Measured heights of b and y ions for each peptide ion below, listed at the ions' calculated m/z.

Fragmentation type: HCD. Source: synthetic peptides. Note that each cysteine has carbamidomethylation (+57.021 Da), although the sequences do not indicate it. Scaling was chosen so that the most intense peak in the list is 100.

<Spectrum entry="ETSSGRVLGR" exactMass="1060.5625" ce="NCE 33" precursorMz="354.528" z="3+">
<mz>175.119 232.140 300.701 329.211 345.224 372.727 416.243 444.293 466.767</mz>
<intensity>34 14 2 31 18 67 100 22 14</intensity>
<annotation>"y1" "y2" "y5^2" "y6^2" "y3" "y7^2" "y8^2" "y4" "y9^2"</annotation>
</Spectrum>

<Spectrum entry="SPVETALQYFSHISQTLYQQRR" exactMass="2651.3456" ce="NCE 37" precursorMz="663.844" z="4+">
<mz>175.119 185.092 284.160 413.203 477.260 590.315 609.648 646.857 698.372 715.387 750.401 758.903 826.430 832.437 913.968 977.998 1034.540 1070.058 1120.582</mz>
<intensity>24 53 28 11 13 29 8 28 8 27 10 54 12 58 100 55 31 18 14</intensity>
<annotation>"y1" "b2" "b3" "b4" "y11^3" "y9^2" "y14^3" "y10^2" "b7" "y11^2" "y5" "y12^2" "b8" "y13^2" "y14^2" "y15^2" "y16^2" "y17^2" "y18^2"</annotation>
</Spectrum>

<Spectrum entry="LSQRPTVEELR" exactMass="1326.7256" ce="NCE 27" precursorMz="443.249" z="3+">
<mz>175.119 201.123 243.145 288.203 342.195 391.730 417.246 422.232 456.251 485.283 500.283 546.288 564.312 607.828 645.357 683.383 746.404 782.452 843.457 1040.537</mz>
<intensity>2 4 1 8 1 1 3 1 1 1 4 6 36 100 2 2 1 1 3 1</intensity>
<annotation>"y1" "b2" "b4^2" "y2" "b6^2" "b7^2" "y3" "y7^2" "b8^2" "b4" "y8^2" "y4" "y9^2" "y10^2" "y5" "b6" "y6" "b7" "y7" "b9"</annotation>
</Spectrum>

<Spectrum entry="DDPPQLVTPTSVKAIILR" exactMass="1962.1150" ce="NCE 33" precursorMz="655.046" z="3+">
<mz>175.119 231.061 288.203 328.114 357.255 401.287 406.789 425.167 450.305 500.829 514.371 549.356 585.408 599.880 649.414 666.309 705.956 713.503 765.378 769.985 812.572 818.511 867.038 899.604 1000.651 1097.704 1198.752 1297.820 1410.904</mz>
<intensity>16 10 5 15 23 14 4 5 8 6 32 68 100 58 25 5 38 57 6 19 11 45 20 18 8 76 39 15 10</intensity>
<annotation>"y1" "b2" "y2" "b3" "y6^2" "y3" "y7^2" "b4" "y8^2" "y9^2" "y4" "y10^2" "y5" "y11^2" "y12^2" "b6" "y13^2" "y6" "b7" "y14^2" "y7" "y15^2" "y16^2" "y8" "y9" "y10" "y11" "y12" "y13"</annotation>
</Spectrum>

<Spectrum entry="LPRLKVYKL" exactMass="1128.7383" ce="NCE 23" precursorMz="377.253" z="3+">
<mz>132.102 211.144 260.197 261.668 304.716 325.715 354.250 367.245 382.257 423.260 435.782 460.308 480.329 499.829 508.834 522.329 608.424 650.424 707.493 763.508 870.556</mz>
<intensity>2 1 2 2 2 1 2 1 1 4 1 2 1 10 100 3 3 1 1 1 1</intensity>
<annotation>"y1" "b2" "y2" "y4^2" "b5^2" "y5^2" "b6^2" "b3" "y6^2" "y3" "b7^2" "y7^2" "b4" "b8^2" "y8^2" "y4" "b5" "y5" "b6" "y6" "b7"</annotation>
</Spectrum>

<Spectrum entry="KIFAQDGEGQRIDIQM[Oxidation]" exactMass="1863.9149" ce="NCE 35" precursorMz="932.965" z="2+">
<mz>166.053 242.186 294.112 389.255 407.196 460.292 522.223 588.350 615.815 672.357 703.377 729.870 760.399 786.412 791.408 850.442 889.441 919.467 946.463 976.488 1074.521 1105.531 1162.552 1230.623 1277.579 1343.707 1405.638 1458.734 1476.675 1623.743</mz>
<intensity>69 57 54 68 16 46 4 23 13 9 63 100 5 24 23 51 14 9 5 44 10 11 65 14 35 5 16 38 17 7</intensity>
<annotation>"y1" "b2" "y2" "b3" "y3" "b4" "y4" "b5" "b11^2" "b12^2" "b6" "b13^2" "b7" "b14^2" "y6" "b15^2" "b8" "y7" "b9" "y8" "b10" "y9" "y10" "b11" "y11" "b12" "y12" "b13" "y13" "y14"</annotation>
</Spectrum>

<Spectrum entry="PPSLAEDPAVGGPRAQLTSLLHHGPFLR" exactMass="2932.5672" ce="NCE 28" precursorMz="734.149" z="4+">
<mz>175.119 195.113 282.145 288.203 363.706 395.229 432.235 466.266 488.777 532.324 588.835 589.346 595.309 686.057 726.405 736.731 742.087 772.397 780.429 782.417 801.424 823.443 847.122 863.464 879.463 884.817 913.828 922.979 946.179 976.548 979.048 979.521 1036.063 1064.100 1104.592 1112.627 1234.661 1270.180</mz>
<intensity>25 6 11 3 40 9 47 11 6 19 5 97 8 4 100 29 93 10 17 16 13 16 39 43 15 26 25 24 13 10 15 39 38 5 19 25 5 7</intensity>
<annotation>"y1" "b2" "b3" "y2" "y6^2" "b4" "y7^2" "b5" "y8^2" "y4" "y10^2" "y5" "b6" "y19^3" "y6" "b22^3" "y21^3" "b16^2" "y22^3" "b23^3" "b24^3" "y23^3" "y24^3" "y7" "b18^2" "y25^3" "y26^3" "b19^2" "y27^3" "y8" "y18^2" "b20^2" "b21^2" "y20^2" "b22^2" "y21^2" "y23^2" "y24^2"</annotation>
</Spectrum>

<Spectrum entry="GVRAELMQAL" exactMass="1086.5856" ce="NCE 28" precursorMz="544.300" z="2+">
<mz>132.102 157.097 203.139 313.685 331.198 379.205 384.235 443.234 462.238 478.753 513.278 626.362 757.403 885.461 931.503 956.498</mz>
<intensity>41 1 50 4 5 22 2 28 2 20 16 62 91 100 2 34</intensity>
<annotation>"y1" "b2" "y2" "b6^2" "y3" "b7^2" "b4" "b8^2" "y4" "b9^2" "b5" "b6" "b7" "b8" "y8" "b9"</annotation>
</Spectrum>

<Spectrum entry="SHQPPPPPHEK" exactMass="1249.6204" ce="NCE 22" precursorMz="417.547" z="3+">
<mz>147.113 225.098 225.608 274.135 276.155 322.661 352.690 353.157 371.188 401.216 413.214 449.743 450.210 510.267 547.262 607.320 704.373 801.425</mz>
<intensity>1 16 2 60 4 54 8 15 4 9 6 17 36 50 32 100 35 4</intensity>
<annotation>"y1" "b2" "b4^2" "b5^2" "y2" "b6^2" "y6^2" "b3" "b7^2" "y7^2" "y3" "y8^2" "b4" "y4" "b5" "y5" "y6" "y7"</annotation>
</Spectrum>

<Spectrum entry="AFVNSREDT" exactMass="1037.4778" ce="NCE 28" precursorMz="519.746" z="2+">
<mz>120.066 219.113 235.092 318.181 364.135 410.693 432.224 460.217 484.228 520.236 607.268 675.357 721.311 820.380 919.427 967.448</mz>
<intensity>4 60 2 5 1 4 1 1 1 6 21 1 97 100 5 5</intensity>
<annotation>"y1" "b2" "y2" "b3" "y3" "y7^2" "b4" "b8^2" "y8^2" "y4" "y5" "b6" "y6" "y7" "b8" "y8"</annotation>
</Spectrum>

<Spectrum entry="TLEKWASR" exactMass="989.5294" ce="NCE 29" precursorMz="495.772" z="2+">
<mz>175.119 215.139 260.137 262.151 324.185 333.188 344.182 388.706 445.248 472.277 519.267 647.362 658.356 729.393 776.405 889.489</mz>
<intensity>8 47 1 6 9 23 8 24 23 3 68 52 5 1 100 3</intensity>
<annotation>"y1" "b2" "y4^2" "y2" "y5^2" "y3" "b3" "y6^2" "y7^2" "b4" "y4" "y5" "b5" "b6" "y6" "y7"</annotation>
</Spectrum>

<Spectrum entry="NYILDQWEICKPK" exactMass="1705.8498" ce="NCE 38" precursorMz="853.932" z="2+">
<mz>147.113 244.166 278.114 372.261 391.198 480.752 504.282 532.291 544.781 602.295 619.309 645.375 658.837 715.379 747.367 774.418 933.446 960.497 1062.489 1088.556 1203.583 1316.667 1429.751</mz>
<intensity>7 46 100 18 77 1 2 28 1 2 1 18 2 1 1 13 1 13 1 6 13 12 3</intensity>
<annotation>"y1" "y2" "b2" "y3" "b3" "y7^2" "b4" "y4" "y8^2" "y9^2" "b5" "y5" "y10^2" "y11^2" "b6" "y6" "b7" "y7" "b8" "y8" "y9" "y10" "y11"</annotation>
</Spectrum>

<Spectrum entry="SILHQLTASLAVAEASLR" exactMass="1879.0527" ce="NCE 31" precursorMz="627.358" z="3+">
<mz>175.119 201.123 288.203 375.235 446.272 476.267 532.809 568.327 575.315 579.325 646.352 692.409 745.420 793.457 816.457 864.494 951.526 1064.610 1135.647</mz>
<intensity>14 13 7 17 27 12 8 14 46 4 100 8 47 9 42 12 24 5 22</intensity>
<annotation>"y1" "b2" "y2" "y3" "y4" "b9^2" "b10^2" "b11^2" "y5" "b5" "y6" "b6" "y7" "b7" "y8" "b8" "b9" "b10" "b11"</annotation>
</Spectrum>

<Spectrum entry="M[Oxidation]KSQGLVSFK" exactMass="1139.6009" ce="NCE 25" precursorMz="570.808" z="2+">
<mz>147.113 276.138 294.181 331.171 363.170 380.705 381.213 424.221 433.243 480.282 491.228 497.290 548.250 593.366 650.387 661.334 760.402 778.446 847.434 865.478 993.573 994.503</mz>
<intensity>19 51 15 1 14 1 40 2 1 14 6 8 1 3 22 8 17 21 9 100 7 8</intensity>
<annotation>"y1" "b2" "y2" "b6^2" "b3" "b7^2" "y3" "b8^2" "y8^2" "y4" "b4" "y9^2" "b5" "y5" "y6" "b6" "b7" "y7" "b8" "y8" "y9" "b9"</annotation>
</Spectrum>